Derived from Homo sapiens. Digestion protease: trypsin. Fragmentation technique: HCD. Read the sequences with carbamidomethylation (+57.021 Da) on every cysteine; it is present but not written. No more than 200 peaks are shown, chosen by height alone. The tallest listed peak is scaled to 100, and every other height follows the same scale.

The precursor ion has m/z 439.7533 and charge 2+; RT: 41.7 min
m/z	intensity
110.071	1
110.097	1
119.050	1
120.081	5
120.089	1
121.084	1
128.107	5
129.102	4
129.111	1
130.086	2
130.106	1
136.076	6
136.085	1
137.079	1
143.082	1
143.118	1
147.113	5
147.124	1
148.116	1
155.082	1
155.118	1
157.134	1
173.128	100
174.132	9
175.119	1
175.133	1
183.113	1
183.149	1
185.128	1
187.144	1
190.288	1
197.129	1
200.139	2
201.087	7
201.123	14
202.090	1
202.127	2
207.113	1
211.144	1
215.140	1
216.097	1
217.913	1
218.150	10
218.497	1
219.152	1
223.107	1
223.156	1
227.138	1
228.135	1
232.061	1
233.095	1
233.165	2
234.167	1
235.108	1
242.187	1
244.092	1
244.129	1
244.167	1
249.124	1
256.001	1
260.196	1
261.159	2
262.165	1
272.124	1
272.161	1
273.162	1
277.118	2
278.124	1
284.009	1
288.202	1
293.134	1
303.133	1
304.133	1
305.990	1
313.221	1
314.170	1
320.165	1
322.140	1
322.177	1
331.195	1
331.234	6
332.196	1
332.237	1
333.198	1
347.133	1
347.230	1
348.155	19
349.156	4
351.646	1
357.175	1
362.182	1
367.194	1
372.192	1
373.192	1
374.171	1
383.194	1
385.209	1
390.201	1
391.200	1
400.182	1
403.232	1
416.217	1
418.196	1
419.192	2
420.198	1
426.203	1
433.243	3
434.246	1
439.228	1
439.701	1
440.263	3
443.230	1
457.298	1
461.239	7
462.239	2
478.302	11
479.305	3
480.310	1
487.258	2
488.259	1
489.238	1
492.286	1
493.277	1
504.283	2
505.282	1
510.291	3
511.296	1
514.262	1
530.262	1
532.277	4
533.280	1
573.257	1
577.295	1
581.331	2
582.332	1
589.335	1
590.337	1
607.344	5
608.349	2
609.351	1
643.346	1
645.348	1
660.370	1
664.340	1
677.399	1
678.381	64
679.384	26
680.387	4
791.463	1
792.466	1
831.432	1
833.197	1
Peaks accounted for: 120.08 is imm(F), 121.08 is imm(F) iso1, 129.10 is y1-H2O, 130.09 is y1-NH3, 130.11 is y1-H2O iso1, 147.11 is y1, 148.12 is y1 iso1, 157.13 is internal-IA-CO, 173.13 is a2, 174.13 is a2 iso1, 183.11 is b2-H2O, 185.13 is internal-IA, 200.14 is y2-H2O, 201.09 is internal-AE, 201.12 is b2, 202.09 is internal-AE iso1, 202.13 is b2 iso1, 218.15 is y2, 219.15 is y2 iso1, 233.17 is internal-FL-CO, 234.17 is internal-FL-CO iso1, 244.17 is a3, 249.12 is internal-EF-CO, 261.16 is internal-FL, 262.17 is internal-FL iso1, 272.16 is b3, 273.16 is b3 iso1, 277.12 is internal-EF, 278.12 is internal-EF iso1, 313.22 is y3-H2O, 314.17 is internal-IAE, 331.23 is y3, 332.20 is internal-FLA, 332.24 is y3 iso1, 333.20 is internal-FLA iso1, 348.16 is internal-AEF, 349.16 is internal-AEF iso1, 372.19 is internal-EFL-H2O, 373.19 is internal-EFL-H2O iso1, 383.19 is b4-H2O, 390.20 is internal-EFL, 461.24 is internal-IAEF, 462.24 is internal-IAEF iso1, 478.30 is y4, 479.31 is y4 iso1, 480.31 is y4 iso2, 530.26 is b5-H2O, 589.34 is y5-H2O, 590.34 is y5-H2O iso1, 607.34 is y5, 608.35 is y5 iso1, 609.35 is y5 iso2, 643.35 is b6-H2O, 660.37 is y6-H2O, 678.38 is y6, 679.38 is y6 iso1, 680.39 is y6 iso2, 791.46 is y7, 792.47 is y7 iso1
Call: SIAEFLAK
Estimated confidence: near certain, 99%
Modified residues: none
Chemical formula: C41H67N9O12
Monoisotopic mass: 877.4909 Da
Mass error: +1.3 ppm
Matched intensity: 84%
Protein: Armadillo-like helical domain containing protein 1 (ARMH1, Q6PIY5)
Position in protein: 151-158
Taxon: Homo sapiens
Residues whose order the peaks leave open: none